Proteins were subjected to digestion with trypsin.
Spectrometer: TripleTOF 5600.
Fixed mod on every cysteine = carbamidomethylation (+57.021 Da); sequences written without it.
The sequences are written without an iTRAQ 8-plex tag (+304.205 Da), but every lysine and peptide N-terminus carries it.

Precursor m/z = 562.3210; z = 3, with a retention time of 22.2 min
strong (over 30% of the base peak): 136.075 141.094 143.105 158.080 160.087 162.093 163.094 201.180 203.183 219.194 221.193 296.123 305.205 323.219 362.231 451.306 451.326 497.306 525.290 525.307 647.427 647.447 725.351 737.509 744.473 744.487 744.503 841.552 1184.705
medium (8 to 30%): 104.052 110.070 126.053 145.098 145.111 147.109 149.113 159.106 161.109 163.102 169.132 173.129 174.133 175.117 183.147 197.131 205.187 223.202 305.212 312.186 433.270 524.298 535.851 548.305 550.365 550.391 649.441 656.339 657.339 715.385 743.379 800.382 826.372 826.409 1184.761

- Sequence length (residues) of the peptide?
  Residue count: 10.

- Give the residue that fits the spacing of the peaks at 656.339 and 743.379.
  gap=87.040; residue=serine (S); residue mass=87.032

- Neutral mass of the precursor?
  Applying (m/z − 1.00728) × 3 yields 1683.941 Da.

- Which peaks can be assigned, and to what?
  y1 +K (451.326) | y2 +V (550.391) | y3 +P (647.447) | y4 +P (744.487) | y5 +P (841.552) | b1 +G (362.231) | b2 +Y (525.290) | b3 +M (656.339) | b4 +S (743.379) | b4-H2O (725.351) | b5-H2O (826.409) | a2 (497.306) | a4 (715.385) | Imm-M (104.052) | Imm-Y (136.075)

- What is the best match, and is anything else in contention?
  GYMSTPPPVK (firm)

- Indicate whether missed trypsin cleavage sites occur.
  No missed cleavages.

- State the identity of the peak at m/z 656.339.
  The peak at m/z 656.339 comes from b3, that is, the first 3 residues (GYM), charge 1+.